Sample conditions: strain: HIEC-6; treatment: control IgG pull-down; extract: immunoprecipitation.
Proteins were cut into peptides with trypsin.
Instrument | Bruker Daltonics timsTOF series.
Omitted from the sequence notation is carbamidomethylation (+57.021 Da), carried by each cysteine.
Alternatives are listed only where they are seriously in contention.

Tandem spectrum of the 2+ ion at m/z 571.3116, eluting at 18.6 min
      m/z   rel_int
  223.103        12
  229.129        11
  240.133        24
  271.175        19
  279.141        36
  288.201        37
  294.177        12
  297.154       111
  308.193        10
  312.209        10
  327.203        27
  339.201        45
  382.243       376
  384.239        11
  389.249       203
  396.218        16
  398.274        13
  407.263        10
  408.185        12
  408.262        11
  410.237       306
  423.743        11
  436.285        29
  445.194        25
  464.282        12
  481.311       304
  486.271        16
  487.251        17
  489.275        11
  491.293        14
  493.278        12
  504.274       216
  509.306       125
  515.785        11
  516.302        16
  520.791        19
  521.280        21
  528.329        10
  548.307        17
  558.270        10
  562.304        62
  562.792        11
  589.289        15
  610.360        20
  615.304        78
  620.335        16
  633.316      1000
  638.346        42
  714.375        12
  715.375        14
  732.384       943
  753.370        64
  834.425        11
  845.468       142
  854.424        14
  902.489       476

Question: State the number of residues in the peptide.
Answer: Peptide length = 10 residues.

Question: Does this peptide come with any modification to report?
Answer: Yes: cyclisation to pyroglutamate on the N-terminus.

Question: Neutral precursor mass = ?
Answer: From (m/z − 1.00728) × 2 we get 1140.609 Da.

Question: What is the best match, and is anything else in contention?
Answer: [Gln->pyro-Glu]-QKGLVEDTLR
Assignment confidence: 99%

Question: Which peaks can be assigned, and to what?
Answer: y2 288.201, y3 389.249, y4 504.274, y5 633.316, y6 732.384, y7 845.468, y8 902.489, b2 240.133, b3 297.154, b4 410.237, b5 509.306, b6 638.346, b7 753.370, b8 854.424, y2-NH3 271.175, y4-NH3 487.251, y5-H2O 615.304, y6-H2O 714.375, b2-NH3 223.103, b3-H2O 279.141, b5-H2O 491.293, b6-H2O 620.335, a4 382.243, a5 481.311, prec-H2O^2 562.304, prec-NH3^2 562.792, KGLV internal 398.274

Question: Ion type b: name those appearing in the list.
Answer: b2, b3, b4, b5, b6, b7 and b8.